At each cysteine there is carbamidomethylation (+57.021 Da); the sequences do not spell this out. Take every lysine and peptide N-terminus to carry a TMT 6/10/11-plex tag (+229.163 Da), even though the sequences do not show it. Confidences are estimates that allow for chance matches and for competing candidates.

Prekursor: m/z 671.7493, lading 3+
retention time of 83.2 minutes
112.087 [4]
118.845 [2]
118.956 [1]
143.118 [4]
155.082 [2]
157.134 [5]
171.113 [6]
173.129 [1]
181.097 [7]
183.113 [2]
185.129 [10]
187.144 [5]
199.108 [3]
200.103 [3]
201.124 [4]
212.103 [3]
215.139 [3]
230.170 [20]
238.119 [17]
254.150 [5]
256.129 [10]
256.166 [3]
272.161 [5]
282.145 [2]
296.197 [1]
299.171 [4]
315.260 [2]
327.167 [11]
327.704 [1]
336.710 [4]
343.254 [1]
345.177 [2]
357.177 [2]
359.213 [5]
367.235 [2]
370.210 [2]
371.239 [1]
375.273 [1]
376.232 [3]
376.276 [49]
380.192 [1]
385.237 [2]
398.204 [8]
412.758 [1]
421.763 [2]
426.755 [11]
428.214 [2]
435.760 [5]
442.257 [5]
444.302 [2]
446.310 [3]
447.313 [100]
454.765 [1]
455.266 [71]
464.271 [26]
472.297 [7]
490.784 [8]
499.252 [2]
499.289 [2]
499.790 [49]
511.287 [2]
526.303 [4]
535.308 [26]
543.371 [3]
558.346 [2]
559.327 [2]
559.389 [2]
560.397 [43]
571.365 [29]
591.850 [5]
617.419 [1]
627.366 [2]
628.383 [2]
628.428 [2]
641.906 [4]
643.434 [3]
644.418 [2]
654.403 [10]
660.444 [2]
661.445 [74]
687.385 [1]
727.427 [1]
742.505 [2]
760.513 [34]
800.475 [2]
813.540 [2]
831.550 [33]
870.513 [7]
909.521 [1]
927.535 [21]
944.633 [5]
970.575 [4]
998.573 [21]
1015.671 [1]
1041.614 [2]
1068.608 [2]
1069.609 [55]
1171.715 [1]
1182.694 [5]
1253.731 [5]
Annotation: AV-CO internal at 143.118; AI-CO internal at 157.134; AV internal at 171.113; VT-CO internal at 173.129; TP-H2O internal at 181.097; VT-H2O internal at 183.113; AI internal at 185.129; TL-CO internal at 187.144; TP internal at 199.108; GAA internal at 200.103; VT internal at 201.124; TL internal at 215.139; intact tag at 230.170; PTG-H2O internal at 238.119; AVT-H2O internal at 254.150; PTG internal at 256.129; AAI internal at 256.166; AVT internal at 272.161; PTGA internal at 327.167; TPTG internal at 357.177; b1 at 359.213; y1 at 376.276; PTGAA internal at 398.204; a2 at 444.302; y2 at 447.313; b2 at 472.297; PTGAAI internal at 511.287; a3 at 543.371; y3 at 560.397; b3 at 571.365; y4-H2O at 643.434; y4-NH3 at 644.418; b4-H2O at 654.403; y4 at 661.445; y5-H2O at 742.505; y5 at 760.513; y6-H2O at 813.540; y6 at 831.550; b6 at 870.513; b7-H2O at 909.521; b7 at 927.535; y7 at 944.633; a8 at 970.575; b8 at 998.573; y8 at 1015.671; a9 at 1041.614; b9 at 1069.609; b10 at 1182.694; b11 at 1253.731
Plausible peptides:
* ELVTPTGAAIAVTLAK - 99%
PTMs: only the fixed ones; Calculated monoisotopic mass: 2012.2287 Da; Observed mass: 2012.226 Da; Residues the ladder does not order: T4-T6

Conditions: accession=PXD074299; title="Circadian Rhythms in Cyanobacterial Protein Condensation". The specimen is from Synechococcus elongatus PCC 7942 = FACHB-805. The proteins had been digested by trypsin. Measured on Orbitrap Fusion Lumos (HCD).